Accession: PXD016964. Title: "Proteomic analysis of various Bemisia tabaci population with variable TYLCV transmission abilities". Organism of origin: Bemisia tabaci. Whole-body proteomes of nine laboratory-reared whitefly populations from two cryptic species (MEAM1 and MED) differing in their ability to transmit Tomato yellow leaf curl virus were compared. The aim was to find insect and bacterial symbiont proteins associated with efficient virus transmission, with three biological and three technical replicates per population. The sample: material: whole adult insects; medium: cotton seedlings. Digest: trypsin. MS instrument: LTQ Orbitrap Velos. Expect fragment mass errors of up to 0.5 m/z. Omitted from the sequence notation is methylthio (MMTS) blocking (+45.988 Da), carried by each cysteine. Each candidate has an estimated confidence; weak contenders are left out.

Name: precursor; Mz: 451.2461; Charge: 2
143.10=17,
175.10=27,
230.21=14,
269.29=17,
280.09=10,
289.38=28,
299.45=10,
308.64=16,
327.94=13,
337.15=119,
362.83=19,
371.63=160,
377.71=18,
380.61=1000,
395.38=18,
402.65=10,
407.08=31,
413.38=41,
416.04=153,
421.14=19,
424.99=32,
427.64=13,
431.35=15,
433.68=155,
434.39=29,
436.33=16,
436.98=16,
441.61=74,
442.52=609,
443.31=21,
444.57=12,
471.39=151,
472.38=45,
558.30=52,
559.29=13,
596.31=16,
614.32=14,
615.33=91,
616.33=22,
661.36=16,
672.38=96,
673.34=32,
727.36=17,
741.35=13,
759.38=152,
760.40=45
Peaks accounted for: y1 = 175.10, y7++ = 337.15, y8++ = 380.61, y9++ = 416.04, prec-H2O++ = 442.52, y4 = 471.39, y4 iso1 = 472.38, y5 = 558.30, y5 iso1 = 559.29, y6 = 615.33, y6 iso1 = 616.33, y7 = 672.38, y7 iso1 = 673.34, y8 = 759.38, y8 iso1 = 760.40
Possible peptides:
- AASGGSPAKR	0.99
Elemental formula: C36H64N14O13 | Calculated monoisotopic mass: 900.4777 Da | Explained intensity: 74% | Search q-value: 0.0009 | From protein: Uncharacterized protein (BEMITA_LOCUS6750, A0A9P0ACB9) | Organism: Bemisia tabaci | Precursor neutral mass: 900.478 Da | Residues the ladder does not order: P7-K9